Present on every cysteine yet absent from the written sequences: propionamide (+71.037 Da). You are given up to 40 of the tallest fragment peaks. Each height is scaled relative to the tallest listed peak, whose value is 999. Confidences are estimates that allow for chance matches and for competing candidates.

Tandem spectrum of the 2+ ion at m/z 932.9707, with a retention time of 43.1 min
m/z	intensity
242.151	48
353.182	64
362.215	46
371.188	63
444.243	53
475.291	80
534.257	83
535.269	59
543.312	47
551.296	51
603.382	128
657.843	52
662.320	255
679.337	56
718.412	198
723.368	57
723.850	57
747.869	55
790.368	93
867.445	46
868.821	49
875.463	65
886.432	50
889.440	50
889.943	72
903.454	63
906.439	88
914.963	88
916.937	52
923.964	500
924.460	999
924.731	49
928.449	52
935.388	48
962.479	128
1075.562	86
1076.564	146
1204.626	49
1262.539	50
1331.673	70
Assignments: y4 (475.291) | y5 +K (603.382) | y6 +D (718.412) | y8 +ED (962.479) | y9 +L (1075.562) | y11 +QQ (1331.673) | y12++ +Y (747.869) | b2 +QL (242.151) | b3 +E (371.188) | b4 +Y (534.257) | b5 +Q (662.320) | b6 +Q (790.368) | b7 +L (903.454) | b10 +EDD (1262.539) | y11-NH3++ (657.843) | b3-H2O (353.182) | b7-NH3 (886.432) | a7 (875.463) | precursor-H2O++ (923.964) | precursor-NH3++ (924.460) | int DKLS (444.243)
Top candidate: QLEYQQLEDDKLSQK
Reliability: very strong
Could also be: none found
Modified residues: none; Chemical formula: C80H129N21O30; Calculated mass: 1863.9214 Da; Precursor error: +2.9 ppm; Intensity explained: 73%; Cleavages seen: 9 of 14; Protein: Band 4.1-like protein 3 (EPB41L3, Q9Y2J2)

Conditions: Sampled organism(s): Homo sapiens. Recorded for this sample: material: cerebral cortex; clinical group: chronic traumatic encephalopathy; extract: sarkosyl-insoluble fraction. Proteins were subjected to digestion with trypsin. The spectra were recorded on timsTOF Pro.